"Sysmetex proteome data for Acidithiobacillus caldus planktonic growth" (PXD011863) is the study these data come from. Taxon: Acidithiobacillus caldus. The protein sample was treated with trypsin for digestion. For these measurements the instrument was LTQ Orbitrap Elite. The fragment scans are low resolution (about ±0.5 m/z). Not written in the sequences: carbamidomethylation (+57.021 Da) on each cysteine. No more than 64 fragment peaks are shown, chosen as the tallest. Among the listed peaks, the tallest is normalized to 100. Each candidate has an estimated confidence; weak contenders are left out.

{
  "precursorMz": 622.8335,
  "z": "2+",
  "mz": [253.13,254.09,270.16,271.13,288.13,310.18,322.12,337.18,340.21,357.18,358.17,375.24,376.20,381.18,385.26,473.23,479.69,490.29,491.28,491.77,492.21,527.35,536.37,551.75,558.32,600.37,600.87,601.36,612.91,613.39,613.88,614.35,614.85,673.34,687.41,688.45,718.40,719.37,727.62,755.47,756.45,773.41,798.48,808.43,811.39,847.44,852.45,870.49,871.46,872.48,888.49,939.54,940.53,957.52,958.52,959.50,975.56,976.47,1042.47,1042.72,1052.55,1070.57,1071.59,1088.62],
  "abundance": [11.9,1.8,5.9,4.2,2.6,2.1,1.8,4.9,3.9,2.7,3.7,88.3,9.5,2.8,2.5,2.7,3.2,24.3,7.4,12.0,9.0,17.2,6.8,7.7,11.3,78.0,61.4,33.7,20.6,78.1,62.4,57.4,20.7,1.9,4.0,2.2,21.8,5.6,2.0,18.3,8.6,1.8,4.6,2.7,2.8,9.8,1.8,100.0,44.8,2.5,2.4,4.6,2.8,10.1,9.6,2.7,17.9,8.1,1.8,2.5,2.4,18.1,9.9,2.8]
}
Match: LRQEVEDSLR
Reliability: 99%
Mods: none; Precursor mass error: +0.3 ppm; Cleavages seen: 8 of 9; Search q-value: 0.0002; Source protein: General stress protein (BAE27_04910, A0A1E7YVP4); Taxon: Acidithiobacillus caldus; Neutral mass: 1243.652 Da
Explained peaks: 253.13 b2-NH3+; 288.13 y2+; 310.18 y5++; 357.18 y3-H2O+; 358.17 y3-NH3+; 375.24 y3+; 376.20 y3+ 13C; 381.18 b3-NH3+; 473.23 y4-NH3+; 490.29 y4+; 491.28 y4+ 13C; 527.35 b4+; 613.39 precursor-H2O++; 718.40 y6+; 719.37 y6+ 13C; 755.47 b6+; 756.45 b6+ 13C; 847.44 y7+; 852.45 b7-H2O+; 870.49 b7+; 871.46 b7+ 13C; 939.54 b8-H2O+; 957.52 b8+; 975.56 y8+; 976.47 y8+ 13C; 1052.55 b9-H2O+; 1070.57 b9+; 1071.59 b9+ 13C